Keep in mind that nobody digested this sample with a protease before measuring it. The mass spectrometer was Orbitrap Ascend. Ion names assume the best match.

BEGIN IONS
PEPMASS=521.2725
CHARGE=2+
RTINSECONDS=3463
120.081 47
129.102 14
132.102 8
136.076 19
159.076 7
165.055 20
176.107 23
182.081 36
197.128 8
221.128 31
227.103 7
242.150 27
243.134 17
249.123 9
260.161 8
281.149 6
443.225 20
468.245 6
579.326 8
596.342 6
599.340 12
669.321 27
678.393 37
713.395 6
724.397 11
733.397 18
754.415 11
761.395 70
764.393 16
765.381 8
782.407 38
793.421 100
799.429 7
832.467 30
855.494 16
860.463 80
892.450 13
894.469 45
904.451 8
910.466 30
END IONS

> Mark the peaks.
  793.421 y(7)
  860.463 b(8)
  761.395 b(7)
  120.081 imm F
  894.469 y(8)
  678.393 y(6)
  182.081 y(1)
  221.128 a(2)
  832.467 a(8)
  242.150 int AAV
  136.076 imm Y
  733.397 a(7)
  249.123 b(2)
  579.326 y(5)
  281.149 y(2)

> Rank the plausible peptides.
FTDVRAAVY
Chance of being right: 0.99
Could also be: none